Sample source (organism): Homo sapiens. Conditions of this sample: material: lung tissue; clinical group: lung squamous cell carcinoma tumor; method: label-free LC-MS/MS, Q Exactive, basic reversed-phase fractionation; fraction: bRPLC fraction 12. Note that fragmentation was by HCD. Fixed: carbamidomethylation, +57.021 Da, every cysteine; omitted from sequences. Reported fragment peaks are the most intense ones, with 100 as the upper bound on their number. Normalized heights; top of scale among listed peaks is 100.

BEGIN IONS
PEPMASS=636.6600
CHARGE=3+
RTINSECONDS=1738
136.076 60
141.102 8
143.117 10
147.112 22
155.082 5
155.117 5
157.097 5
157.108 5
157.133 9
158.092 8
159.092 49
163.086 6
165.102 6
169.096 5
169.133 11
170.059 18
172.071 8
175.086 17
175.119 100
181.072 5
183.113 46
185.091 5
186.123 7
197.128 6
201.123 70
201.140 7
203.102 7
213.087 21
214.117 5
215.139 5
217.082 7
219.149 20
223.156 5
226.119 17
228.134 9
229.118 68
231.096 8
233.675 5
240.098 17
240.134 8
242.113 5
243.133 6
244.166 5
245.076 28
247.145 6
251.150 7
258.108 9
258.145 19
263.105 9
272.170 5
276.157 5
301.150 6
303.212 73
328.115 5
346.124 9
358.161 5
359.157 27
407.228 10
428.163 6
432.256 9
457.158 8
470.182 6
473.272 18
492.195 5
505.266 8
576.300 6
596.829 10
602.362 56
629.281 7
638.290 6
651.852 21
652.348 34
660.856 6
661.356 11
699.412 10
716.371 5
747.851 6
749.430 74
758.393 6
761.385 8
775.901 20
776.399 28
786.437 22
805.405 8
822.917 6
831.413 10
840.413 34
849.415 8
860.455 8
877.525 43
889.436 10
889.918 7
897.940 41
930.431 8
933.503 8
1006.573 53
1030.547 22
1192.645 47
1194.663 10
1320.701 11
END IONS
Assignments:
- y1+, 175.12
- y2+, 303.21
- y3+, 432.26
- y5+, 602.36
- y6+, 749.43
- y7+, 877.53
- y8+, 1006.57
- y9+, 1192.65
- y9++, 596.83
- y10+, 1320.70
- y10++, 660.86
- y12++, 775.90
- y14++, 897.94
- b2+, 229.12
- b3+, 358.16
- y1-H2O+, 157.11
- y1-NH3+, 158.09
- y10-H2O++, 651.85
- y10-NH3++, 652.35
- y11-H2O++, 716.37
- y13-H2O++, 831.41
- a2+, 201.12
- int ET-CO, 203.10
- int ET-H2O, 213.09
- int LE-CO, 215.14
- int DE-CO, 217.08
- int ET, 231.10
- int EQ-H2O, 240.10
- int EK-H2O, 240.13
- int LE, 243.13
- int DE, 245.08
- int EQ, 258.11
- int EK, 258.15
- int DET-H2O, 328.12
- int DET, 346.12
- int TEQ, 359.16
- Imm-W, 159.09
- y12++ isotope, 776.40
Peptide candidates:
1. LDETEQWEKFGLEKR (probable, 90%)
Modified residues: none; Matched intensity: 61%; Taxon: Homo sapiens; Residues the ladder does not order: T4-E5, G11-L12